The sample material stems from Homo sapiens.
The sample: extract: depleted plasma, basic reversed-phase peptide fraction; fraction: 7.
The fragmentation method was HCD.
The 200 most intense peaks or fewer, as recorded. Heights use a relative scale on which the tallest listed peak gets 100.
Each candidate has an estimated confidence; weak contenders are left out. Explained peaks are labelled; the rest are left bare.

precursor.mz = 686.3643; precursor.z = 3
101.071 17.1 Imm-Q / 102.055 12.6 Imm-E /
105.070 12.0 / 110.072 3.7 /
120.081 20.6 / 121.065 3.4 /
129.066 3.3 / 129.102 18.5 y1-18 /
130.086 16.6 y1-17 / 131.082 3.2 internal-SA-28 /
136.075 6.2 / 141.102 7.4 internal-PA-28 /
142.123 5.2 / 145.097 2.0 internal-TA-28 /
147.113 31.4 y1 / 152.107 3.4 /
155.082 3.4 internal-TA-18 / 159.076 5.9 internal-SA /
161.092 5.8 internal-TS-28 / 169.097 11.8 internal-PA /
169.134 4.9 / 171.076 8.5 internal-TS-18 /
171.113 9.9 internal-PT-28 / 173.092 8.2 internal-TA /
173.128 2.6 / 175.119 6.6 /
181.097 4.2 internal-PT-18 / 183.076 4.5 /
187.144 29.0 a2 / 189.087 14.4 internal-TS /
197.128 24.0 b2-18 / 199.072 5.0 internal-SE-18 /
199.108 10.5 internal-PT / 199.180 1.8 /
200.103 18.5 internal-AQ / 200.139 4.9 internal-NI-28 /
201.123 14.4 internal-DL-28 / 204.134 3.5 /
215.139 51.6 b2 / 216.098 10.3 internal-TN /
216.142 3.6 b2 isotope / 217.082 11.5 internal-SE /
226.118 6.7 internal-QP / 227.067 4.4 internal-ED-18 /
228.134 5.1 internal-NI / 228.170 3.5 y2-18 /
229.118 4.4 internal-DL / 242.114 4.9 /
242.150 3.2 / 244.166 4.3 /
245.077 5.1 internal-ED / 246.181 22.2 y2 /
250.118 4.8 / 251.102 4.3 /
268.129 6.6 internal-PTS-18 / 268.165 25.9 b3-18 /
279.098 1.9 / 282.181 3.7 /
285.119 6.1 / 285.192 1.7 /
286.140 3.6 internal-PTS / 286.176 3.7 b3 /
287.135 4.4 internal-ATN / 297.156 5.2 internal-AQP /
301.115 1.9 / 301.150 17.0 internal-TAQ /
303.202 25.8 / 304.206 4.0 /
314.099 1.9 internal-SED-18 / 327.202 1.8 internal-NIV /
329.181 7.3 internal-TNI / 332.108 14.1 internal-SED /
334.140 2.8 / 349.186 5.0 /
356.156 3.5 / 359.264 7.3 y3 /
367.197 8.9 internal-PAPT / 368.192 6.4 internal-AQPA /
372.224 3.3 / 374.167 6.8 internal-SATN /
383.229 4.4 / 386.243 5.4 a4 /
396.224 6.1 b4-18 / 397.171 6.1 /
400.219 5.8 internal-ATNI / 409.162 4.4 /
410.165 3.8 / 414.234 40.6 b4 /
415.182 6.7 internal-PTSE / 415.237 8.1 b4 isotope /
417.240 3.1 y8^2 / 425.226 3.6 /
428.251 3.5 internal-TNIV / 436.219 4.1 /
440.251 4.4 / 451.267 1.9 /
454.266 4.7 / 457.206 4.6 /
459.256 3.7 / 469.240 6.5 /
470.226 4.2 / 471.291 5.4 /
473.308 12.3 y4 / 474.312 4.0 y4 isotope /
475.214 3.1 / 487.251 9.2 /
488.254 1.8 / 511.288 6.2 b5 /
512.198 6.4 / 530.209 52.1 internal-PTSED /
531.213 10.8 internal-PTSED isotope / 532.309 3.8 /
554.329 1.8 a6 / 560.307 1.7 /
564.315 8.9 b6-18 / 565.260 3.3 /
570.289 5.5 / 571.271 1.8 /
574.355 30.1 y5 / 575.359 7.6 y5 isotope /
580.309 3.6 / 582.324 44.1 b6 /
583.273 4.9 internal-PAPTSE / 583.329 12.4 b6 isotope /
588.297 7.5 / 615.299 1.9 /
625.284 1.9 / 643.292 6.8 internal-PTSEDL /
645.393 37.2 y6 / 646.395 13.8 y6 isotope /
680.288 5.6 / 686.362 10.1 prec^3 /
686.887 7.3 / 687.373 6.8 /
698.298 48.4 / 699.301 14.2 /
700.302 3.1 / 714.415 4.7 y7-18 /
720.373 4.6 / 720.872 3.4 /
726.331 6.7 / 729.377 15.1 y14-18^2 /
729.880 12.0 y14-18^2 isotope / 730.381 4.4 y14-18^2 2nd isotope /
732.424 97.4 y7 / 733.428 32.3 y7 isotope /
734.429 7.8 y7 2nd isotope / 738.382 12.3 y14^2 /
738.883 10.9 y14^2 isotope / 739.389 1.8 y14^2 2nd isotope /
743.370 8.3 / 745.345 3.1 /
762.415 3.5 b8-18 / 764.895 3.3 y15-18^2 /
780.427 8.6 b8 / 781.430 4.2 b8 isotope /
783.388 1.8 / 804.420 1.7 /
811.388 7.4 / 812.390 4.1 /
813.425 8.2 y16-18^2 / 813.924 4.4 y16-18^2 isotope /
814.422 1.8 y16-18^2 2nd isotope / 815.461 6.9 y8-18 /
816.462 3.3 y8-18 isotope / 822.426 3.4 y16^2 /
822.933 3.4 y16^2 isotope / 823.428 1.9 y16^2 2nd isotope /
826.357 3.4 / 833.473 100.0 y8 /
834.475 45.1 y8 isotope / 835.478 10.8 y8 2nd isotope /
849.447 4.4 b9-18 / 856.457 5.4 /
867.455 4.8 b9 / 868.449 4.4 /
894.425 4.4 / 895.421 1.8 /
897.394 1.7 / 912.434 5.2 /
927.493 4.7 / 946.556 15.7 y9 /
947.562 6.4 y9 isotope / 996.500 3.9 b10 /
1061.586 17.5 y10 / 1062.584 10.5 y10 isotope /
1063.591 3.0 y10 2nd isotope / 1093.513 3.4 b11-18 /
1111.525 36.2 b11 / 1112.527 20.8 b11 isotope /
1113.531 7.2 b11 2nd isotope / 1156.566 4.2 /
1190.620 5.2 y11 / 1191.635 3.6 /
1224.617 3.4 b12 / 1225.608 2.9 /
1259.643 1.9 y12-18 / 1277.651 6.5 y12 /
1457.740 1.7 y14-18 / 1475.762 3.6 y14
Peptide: LTAQPAPTSEDLTSATNIVK 99%
Calculated mass: 2056.0688 Da | Error: +1.1 ppm | Cleavages seen: 17 of 19 | Protein match: Alpha-2-macroglobulin (A2M, P01023) | Organism: Homo sapiens